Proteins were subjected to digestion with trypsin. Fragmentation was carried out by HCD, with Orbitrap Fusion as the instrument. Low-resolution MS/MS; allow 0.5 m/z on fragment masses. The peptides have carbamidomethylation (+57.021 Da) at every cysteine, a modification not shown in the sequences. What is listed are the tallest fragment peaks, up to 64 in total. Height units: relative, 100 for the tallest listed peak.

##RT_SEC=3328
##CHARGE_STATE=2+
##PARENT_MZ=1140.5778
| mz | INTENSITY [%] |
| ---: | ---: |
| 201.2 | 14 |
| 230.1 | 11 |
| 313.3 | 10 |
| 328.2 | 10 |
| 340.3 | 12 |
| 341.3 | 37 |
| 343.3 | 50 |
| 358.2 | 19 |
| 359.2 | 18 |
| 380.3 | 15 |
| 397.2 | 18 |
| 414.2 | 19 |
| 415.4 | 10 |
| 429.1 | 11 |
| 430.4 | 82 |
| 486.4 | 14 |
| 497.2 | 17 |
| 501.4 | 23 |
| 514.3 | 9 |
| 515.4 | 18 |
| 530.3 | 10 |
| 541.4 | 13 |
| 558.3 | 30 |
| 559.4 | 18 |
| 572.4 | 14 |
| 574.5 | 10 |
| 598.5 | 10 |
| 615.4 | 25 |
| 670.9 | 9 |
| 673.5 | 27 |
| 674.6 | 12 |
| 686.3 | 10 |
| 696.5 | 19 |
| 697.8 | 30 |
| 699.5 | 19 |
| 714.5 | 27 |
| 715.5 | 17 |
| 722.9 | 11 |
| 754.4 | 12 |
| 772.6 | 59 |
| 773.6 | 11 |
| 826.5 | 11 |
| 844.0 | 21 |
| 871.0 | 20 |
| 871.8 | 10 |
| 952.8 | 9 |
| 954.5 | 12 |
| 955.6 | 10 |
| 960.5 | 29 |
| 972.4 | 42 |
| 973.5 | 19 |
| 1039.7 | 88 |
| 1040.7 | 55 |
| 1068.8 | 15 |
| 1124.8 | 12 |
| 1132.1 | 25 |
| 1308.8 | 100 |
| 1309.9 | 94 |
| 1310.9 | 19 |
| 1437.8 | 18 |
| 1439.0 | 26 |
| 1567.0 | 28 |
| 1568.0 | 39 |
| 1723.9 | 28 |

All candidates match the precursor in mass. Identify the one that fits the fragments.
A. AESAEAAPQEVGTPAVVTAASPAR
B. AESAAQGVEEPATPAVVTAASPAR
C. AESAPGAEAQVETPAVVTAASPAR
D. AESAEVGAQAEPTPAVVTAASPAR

Option: B; peptide: AESAAQGVEEPATPAVVTAASPAR.

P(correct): 98%
Annotation: 343.3 y3, 501.4 y5, 572.4 y6, 673.5 y7, 772.6 y8, 1039.7 y11, 1308.8 y14, 1437.8 y15, 1567.0 y16, 201.2 b2, 558.3 b6, 615.4 b7, 714.5 b8, 972.4 b10, 341.3 b4-H2O, 541.4 b6-NH3, 598.5 b7-NH3, 696.5 b8-H2O, 826.5 b9-NH3, 954.5 b10-H2O, 530.3 a6, 686.3 a8, 430.4 y4 or b5, 674.6 y7 13C, 773.6 y8 13C, 973.5 b10 13C, 1040.7 y11 13C, 1309.9 y14 13C